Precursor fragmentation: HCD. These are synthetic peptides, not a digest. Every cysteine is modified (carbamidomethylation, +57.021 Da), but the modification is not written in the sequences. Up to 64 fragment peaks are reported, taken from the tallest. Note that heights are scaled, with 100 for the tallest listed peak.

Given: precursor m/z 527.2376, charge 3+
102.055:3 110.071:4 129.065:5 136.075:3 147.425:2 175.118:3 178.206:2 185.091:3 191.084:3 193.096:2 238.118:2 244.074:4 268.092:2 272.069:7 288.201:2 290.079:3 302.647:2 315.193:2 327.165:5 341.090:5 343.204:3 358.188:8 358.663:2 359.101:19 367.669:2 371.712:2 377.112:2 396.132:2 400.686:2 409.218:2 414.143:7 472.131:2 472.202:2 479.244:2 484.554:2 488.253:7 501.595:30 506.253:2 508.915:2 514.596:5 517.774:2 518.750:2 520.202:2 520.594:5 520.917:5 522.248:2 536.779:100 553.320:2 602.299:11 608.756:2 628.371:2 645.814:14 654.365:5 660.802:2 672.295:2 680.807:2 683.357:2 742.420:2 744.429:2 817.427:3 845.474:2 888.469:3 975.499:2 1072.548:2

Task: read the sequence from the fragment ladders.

The neutral mass of the precursor (m/z 527.2376, 3+) is 1578.691 Da.

Take water plus a proton (19.018) as the start and read the y series from the C-terminus:
y1 175.118: +156.100 = R
y2 288.201: +113.083 = L/I
y4 553.320: +265.119 = a gap that may be H + Q (this step gives no order)
y5 654.365: +101.045 = T
y6 817.427: +163.062 = Y
y7 888.469: +71.042 = A
y8 975.499: +87.030 = S
y9 1072.548: +97.049 = P
MH+ minus the last y ion: 507.15 = residues left unassigned

b-ion series, N-terminus onward, starting at 1.007 (a proton):
b2 290.079: +289.072 = a gap that may be C(+57.02) + E (this step gives no order)
b3 377.112: +87.033 = S

From b 377.112, y 1072.548 and the neutral mass: 131.05 = M

So far the sequence reads [289.072 Da]SMPSAYT[265.119 Da]LR, with masses in place of the unread parts. L = Leu or Ile.

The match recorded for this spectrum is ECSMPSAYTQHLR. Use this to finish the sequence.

EC[+57.0215] weighs 289.073, for the gap of 289.072.
QH weighs 265.117, for the gap of 265.119.
The whole peptide comes to 1578.692 Da, against 1578.691 measured.

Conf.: 0.99
Peak labels: a1 = 102.06 | immonium H = 110.07 | immonium Y = 136.08 | y1 = 175.12 | internal PS = 185.09 | b2-H2O = 272.07 | y2 = 288.20 | b2 = 290.08 | b3-H2O = 359.10 | b3 = 377.11 | y6++ = 409.22 | y8-H2O++ = 479.24 | y8++ = 488.25 | y9++ = 536.78 | y4 = 553.32 | y10++ = 602.30 | y11++ = 645.81 | y5 = 654.37 | y6 = 817.43 | y7 = 888.47 | y8 = 975.50 | y9 = 1072.55